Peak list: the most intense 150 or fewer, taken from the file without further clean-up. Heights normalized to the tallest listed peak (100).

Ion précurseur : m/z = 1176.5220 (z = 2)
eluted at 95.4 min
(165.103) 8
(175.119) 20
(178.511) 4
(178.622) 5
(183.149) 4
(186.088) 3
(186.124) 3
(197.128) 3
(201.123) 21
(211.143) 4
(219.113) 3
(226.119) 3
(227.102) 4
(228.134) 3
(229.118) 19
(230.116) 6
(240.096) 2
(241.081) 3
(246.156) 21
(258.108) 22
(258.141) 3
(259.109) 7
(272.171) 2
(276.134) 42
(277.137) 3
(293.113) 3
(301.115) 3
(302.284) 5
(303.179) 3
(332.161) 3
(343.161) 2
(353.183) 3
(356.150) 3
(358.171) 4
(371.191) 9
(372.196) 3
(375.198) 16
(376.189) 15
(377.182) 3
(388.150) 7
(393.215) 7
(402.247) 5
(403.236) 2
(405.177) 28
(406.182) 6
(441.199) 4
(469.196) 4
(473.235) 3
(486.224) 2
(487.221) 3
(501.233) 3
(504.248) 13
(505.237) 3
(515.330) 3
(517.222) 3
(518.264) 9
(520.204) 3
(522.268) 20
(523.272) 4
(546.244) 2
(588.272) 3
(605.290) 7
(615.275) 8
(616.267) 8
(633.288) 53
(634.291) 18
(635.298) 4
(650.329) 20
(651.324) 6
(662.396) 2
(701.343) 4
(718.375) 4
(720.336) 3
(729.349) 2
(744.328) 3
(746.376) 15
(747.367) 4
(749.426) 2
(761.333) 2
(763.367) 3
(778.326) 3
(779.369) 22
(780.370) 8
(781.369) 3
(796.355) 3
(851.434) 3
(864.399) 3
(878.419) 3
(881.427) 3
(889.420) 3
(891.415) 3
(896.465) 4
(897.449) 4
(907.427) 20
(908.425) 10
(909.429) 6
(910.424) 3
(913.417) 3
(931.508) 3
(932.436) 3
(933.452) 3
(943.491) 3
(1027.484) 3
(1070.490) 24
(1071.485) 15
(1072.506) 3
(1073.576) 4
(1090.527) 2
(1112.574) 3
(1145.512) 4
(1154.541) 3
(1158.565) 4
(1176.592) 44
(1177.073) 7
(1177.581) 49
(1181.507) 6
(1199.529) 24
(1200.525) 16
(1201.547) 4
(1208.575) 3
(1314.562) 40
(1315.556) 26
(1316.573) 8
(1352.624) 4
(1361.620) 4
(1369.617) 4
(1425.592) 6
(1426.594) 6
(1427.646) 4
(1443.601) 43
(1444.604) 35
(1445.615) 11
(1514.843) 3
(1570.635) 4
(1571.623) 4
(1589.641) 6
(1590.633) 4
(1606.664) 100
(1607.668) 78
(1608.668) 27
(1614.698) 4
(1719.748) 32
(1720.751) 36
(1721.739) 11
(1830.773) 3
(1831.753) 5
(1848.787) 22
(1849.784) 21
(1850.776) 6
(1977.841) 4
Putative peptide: DIFQEIYEDEYQEQFEAR [99%]
Theoretical neutral mass: 2351.0230 Da
Mass error: +2.7 ppm
Bonds covered: 16 of 17
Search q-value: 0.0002
Protein: Isocitrate dehydrogenase [NADP] (Esi_0048_0101, D7G2Q2)
Neutral mass: 2351.029 Da
Order not shown by the fragments: D1-I2
Fragment assignments:
1606.664: y12
1607.668: y12 iso1
633.288: b5
1443.601: y11
276.134: int(FQ)
1314.562: y10
1720.751: y13 iso1
1444.604: y11 iso1
1719.748: y13
405.177: int(FQE)
1608.668: y12 iso2
1315.556: y10 iso1
1070.490: y8
1199.529: y9
779.369: y6
1848.787: y14
258.108: int(QE)
246.156: y2
201.123: a2
1849.784: y14 iso1
522.268: y4
650.329: y5
907.427: y7
175.119: y1
229.118: b2
634.291: b5 iso1
375.198: y3
1200.525: y9 iso1
746.376: b6
376.189: b3
1071.485: y8 iso1
504.248: b4
1445.615: y11 iso2
908.425: y7 iso1
518.264: int(IFQE)
371.191: int(QEI)
616.267: b5-17
780.370: y6 iso1
615.275: b5-18
605.290: a5
259.109: int(QE) iso1
1589.641: y12-17
909.429: y7 iso2
1425.592: y11-18
230.116: int(QE-28)
1426.594: y11-18 iso1
406.182: int(FQE) iso1
1850.776: y14 iso2
1831.753: y14-17
1590.633: y12-17 iso1
718.375: a6
635.298: b5 iso2
523.272: y4 iso1
1977.841: b15
781.369: y6 iso2
1830.773: b14
277.137: int(FQ) iso1
505.237: y4-17
353.183: int(QEI-18)
293.113: int(YE)
889.420: y7-18
372.196: int(QEI) iso1
487.221: b4-17
729.349: b6-17
240.096: int(QE-18)

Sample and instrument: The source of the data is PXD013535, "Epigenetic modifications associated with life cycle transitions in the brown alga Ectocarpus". The biological material was derived from Ectocarpus siliculosus. Sample details: strain: Ec32; material: histones from isolated nuclei; extract: acid-extracted histones, SDS-PAGE gel band, protease digest. Protein cleavage by trypsin. Instrument and fragmentation method: Q Exactive HF-X, HCD.